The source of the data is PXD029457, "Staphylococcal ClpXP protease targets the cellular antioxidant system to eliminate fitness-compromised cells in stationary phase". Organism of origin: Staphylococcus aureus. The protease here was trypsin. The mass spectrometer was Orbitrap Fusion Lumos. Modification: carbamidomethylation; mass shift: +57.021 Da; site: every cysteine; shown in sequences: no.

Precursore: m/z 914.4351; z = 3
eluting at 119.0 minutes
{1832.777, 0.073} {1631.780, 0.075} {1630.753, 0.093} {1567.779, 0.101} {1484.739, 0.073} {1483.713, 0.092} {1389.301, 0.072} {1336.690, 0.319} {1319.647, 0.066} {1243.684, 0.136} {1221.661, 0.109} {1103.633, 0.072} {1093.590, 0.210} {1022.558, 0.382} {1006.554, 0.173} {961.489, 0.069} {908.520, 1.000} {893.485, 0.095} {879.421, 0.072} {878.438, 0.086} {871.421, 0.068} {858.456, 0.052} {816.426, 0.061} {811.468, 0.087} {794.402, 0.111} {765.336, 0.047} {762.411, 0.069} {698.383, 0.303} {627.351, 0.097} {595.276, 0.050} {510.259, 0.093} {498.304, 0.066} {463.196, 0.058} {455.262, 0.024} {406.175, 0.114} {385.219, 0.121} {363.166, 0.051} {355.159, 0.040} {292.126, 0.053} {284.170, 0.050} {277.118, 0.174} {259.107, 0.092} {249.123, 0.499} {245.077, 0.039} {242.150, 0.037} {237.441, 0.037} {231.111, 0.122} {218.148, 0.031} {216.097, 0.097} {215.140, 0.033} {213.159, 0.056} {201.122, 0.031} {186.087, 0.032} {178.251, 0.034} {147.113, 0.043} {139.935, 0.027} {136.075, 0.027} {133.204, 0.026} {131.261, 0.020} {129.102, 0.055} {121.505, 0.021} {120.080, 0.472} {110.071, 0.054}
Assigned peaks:
147.11 → y1 +K
284.17 → y2 +H
385.22 → y3 +T
498.30 → y4 +L
627.35 → y5 +E
698.38 → y6 +A
811.47 → y7 +L
908.52 → y8 +P
1022.56 → y9 +N
1093.59 → y10 +A
1221.66 → y11 +Q
1336.69 → y12 +D
1483.71 → y13 +M[Oxidation]
277.12 → b2 +EF
129.10 → y1-H2O
1319.65 → y12-NH3
871.42 → y15-NH3^2
259.11 → b2-H2O
406.18 → b3-H2O
463.20 → b4-H2O
249.12 → a2
186.09 → int(AN)
201.12 → int(LS)
215.14 → int(LT)
216.10 → int(SQ)
242.15 → int(QL)
292.13 → int(FGS)
363.17 → int(SQF)
110.07 → imm. H
120.08 → imm. F
Candidate sequences:
#1 EFFGSSQLSQFM[Oxidation]DQANPLAELTHK: secure, 99%
Modified residues: oxidation on M12
Chemical formula: C121H181N31O40S
Precursor mass error: +1.2 ppm
Backbone bonds with an ion: 14 of 23
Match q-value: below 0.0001
From protein: DNA-directed RNA polymerase subunit beta (rpoB, P60278)
Species: Staphylococcus aureus
Order taken from the database: E1-F2, F3-F11